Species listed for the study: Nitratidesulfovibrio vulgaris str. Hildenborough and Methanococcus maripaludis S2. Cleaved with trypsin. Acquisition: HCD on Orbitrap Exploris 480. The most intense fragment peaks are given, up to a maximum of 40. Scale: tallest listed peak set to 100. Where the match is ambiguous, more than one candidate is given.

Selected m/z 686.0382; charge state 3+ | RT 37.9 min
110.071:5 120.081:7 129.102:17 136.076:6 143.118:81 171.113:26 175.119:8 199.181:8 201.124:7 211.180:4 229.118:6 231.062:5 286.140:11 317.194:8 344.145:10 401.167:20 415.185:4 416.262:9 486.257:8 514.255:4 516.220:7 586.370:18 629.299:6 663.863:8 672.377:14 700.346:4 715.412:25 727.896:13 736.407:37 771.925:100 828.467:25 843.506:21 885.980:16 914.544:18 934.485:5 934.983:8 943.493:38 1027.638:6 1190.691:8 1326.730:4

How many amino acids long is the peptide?
It contains 19 residues.

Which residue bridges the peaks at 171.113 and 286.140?
Delta = 115.027; match: aspartate (D) (residue mass 115.027).

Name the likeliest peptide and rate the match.
GIDDLAQH[Oxidation]YLAKEGIVAAR
Confidence: 90%

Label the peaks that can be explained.
175.119  y1 +R
317.194  y3 +AA
416.262  y4 +V
586.370  y6 +GI
715.412  y7 +E
843.506  y8 +K
914.544  y9 +A
1027.638  y10 +L
1190.691  y11 +Y
672.377  y12^2 +H[Oxidation]
736.407  y13^2 +Q
771.925  y14^2 +A
828.467  y15^2 +L
885.980  y16^2 +D
943.493  y17^2 +D
171.113  b2 +GI
286.140  b3 +D
401.167  b4 +D
514.255  b5 +L
1326.730  y12-17
663.863  y12-17^2
727.896  y13-17^2
934.485  y17-18^2
934.983  y17-17^2
143.118  a2
486.257  a5
201.124  internal-ID-28
229.118  internal-ID
231.062  internal-DD
344.145  internal-IDD
415.185  internal-DDLA
516.220  internal-AQH[Oxidation]Y
110.071  immonium H
136.076  immonium Y

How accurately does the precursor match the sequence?
Since the calculated m/z is 686.0322, the error works out to +8.7 ppm.

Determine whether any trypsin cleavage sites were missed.
Missed cleavages: 1; C-terminal to K12.

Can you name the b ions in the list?
b2, b3, b4 and b5.

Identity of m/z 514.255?
At m/z 514.255: b5, corresponding to the first 5 residues (GIDDL), charge 1+.